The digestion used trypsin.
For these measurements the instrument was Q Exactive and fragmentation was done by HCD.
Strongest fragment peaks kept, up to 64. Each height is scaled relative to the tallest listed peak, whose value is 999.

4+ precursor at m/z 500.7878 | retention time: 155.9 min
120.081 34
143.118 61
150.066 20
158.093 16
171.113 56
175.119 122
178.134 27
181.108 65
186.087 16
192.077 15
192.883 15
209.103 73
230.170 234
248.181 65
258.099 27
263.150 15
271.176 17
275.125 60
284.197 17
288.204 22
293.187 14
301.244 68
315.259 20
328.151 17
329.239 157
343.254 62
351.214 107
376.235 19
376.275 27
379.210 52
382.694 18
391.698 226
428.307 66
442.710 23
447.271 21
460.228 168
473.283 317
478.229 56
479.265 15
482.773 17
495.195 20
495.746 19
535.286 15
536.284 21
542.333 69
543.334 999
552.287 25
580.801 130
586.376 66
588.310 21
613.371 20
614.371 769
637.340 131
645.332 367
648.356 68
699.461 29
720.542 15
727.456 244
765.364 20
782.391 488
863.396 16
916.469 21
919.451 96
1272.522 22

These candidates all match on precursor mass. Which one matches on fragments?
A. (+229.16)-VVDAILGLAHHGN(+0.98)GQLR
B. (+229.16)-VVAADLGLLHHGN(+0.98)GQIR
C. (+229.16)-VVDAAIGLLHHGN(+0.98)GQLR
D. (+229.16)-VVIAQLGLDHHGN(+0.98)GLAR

The answer is (+229.16)-VVDAILGLAHHGN(+0.98)GQLR, option A. Matching b and y ions: 18 for A, 11 for B, 13 for C and 4 for D.

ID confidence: almost certain, 98%
Peak assignments:
  143.12 int. LG-CO
  158.09 y1-NH3
  171.11 int. LG
  175.12 y1
  181.11 int. AH-CO
  186.09 int. GQ
  209.10 int. AH
  230.17 intact tag
  271.18 y2-NH3
  275.13 int. HH
  284.20 int. ILG
  288.20 y2
  301.24 a1
  329.24 b1
  379.21 int. GLAH
  391.70 y7++
  428.31 b2
  460.23 y8++
  473.28 y4
  495.75 y9++
  543.33 b3
  552.29 y10++
  580.80 y11++
  586.38 a4
  588.31 y5
  614.37 b4
  637.34 y12++
  645.33 y6
  699.46 a5
  727.46 b5
  765.36 y7-NH3
  782.39 y7
  919.45 y8